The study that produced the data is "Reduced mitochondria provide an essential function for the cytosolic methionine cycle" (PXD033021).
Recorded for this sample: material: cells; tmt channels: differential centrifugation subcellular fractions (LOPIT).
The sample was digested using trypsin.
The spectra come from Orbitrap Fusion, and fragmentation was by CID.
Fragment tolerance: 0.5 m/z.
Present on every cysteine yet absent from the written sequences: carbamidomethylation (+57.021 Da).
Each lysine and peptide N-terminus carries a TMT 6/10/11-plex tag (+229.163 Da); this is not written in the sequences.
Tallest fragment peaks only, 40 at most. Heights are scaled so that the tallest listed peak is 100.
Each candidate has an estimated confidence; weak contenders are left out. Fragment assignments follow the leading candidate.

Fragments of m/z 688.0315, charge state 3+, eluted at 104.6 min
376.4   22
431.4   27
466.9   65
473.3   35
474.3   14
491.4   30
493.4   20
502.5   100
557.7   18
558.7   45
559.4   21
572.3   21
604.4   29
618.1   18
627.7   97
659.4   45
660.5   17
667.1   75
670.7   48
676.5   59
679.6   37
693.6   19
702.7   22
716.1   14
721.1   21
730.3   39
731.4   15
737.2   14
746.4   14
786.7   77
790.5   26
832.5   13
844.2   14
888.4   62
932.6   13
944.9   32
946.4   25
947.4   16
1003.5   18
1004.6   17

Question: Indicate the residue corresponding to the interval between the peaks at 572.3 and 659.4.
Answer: The two peaks differ by 87.1; this matches serine (S), residue mass 87.0.

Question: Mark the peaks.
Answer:
473.3  y4
474.3  y4 13C
493.4  b9-H2O++
502.5  b9++
558.7  b10++
572.3  y5
659.4  y6
660.5  y6 13C
667.1  b12++
676.5  b4
702.7  b13++
730.3  y7
731.4  y7 13C
790.5  b6
888.4  b17++
932.6  b8
944.9  b18++
946.4  y9
947.4  y9 13C
1003.5  b9

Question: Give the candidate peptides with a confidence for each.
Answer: PADYGGAAALDTASVNAIR
Chance of being right: 0.99

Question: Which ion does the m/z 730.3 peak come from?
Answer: mz=730.3; ion=y7; description=the last 7 residues (ASVNAIR), charge 1+

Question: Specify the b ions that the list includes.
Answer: b4, b6, b8, b9, b10, b12, b13, b17 and b18.

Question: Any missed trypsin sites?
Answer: It has none.

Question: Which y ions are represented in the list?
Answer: y4, y5, y6, y7 and y9.